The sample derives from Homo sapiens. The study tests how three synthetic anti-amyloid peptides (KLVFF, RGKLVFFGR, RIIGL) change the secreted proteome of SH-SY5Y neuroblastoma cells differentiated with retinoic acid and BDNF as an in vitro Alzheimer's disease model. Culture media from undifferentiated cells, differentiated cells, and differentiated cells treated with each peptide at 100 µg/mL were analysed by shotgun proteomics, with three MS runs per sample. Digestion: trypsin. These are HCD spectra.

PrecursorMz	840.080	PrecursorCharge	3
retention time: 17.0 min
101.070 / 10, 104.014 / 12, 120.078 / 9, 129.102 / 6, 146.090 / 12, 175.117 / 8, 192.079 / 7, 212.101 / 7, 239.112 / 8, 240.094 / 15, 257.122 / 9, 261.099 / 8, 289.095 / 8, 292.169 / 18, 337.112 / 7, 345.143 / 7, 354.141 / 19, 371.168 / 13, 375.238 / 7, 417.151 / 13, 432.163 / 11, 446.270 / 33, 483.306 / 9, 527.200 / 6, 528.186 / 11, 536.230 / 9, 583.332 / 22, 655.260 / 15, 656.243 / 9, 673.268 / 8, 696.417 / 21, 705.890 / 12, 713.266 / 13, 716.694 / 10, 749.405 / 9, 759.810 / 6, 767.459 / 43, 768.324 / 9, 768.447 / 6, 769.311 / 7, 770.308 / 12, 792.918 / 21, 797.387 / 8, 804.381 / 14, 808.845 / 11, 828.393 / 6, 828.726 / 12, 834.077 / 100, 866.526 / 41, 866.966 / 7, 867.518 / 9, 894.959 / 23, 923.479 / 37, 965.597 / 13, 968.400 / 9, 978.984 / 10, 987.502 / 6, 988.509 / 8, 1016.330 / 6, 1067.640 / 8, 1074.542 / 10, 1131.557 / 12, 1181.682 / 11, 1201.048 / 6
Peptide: QQNC[+71.0371]QGGFSSTQDTVVALHALSR (confidence 90%)
Modified residues: propionamide on C4
Chemical formula: C104H168N34O37S
Theoretical neutral mass: 2517.2030 Da
Backbone bonds with an ion: 18 of 22
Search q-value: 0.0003
Protein: Alpha-2-macroglobulin (A2M, Q7SIH1)
Species: Bos taurus
Precursor neutral mass: 2517.218 Da
Fragment ions: 101.070 [a1] | 175.117 [y1] | 239.112 [b2-H2O] | 240.094 [b2-NH3] | 257.122 [b2] | 289.095 [internal NC[+71.0371]] | 292.169 [y5++] | 345.143 [internal TQD] | 354.141 [b3-NH3] | 371.168 [b3] | 375.238 [y3] | 446.270 [y4] | 483.306 [y9++] | 527.200 [b4-H2O] | 528.186 [b4-NH3] | 583.332 [y5] | 655.260 [b5-H2O] | 656.243 [b5-NH3] | 673.268 [b5] | 696.417 [y6] | 705.890 [y13++] | 713.266 [b6-NH3] | 716.694 [y20+++] | 749.405 [y14++] | 767.459 [y7] | 769.311 [b7-H2O] | 792.918 [y15++] | 797.387 [y22+++] | 834.077 [precursor-H2O+++] | 866.526 [y8] | 894.959 [y17++] | 923.479 [y18++] | 965.597 [y9] | 978.984 [y19-NH3++] | 987.502 [y19++] | 1074.542 [y20++] | 1131.557 [y21++] | 1181.682 [y11]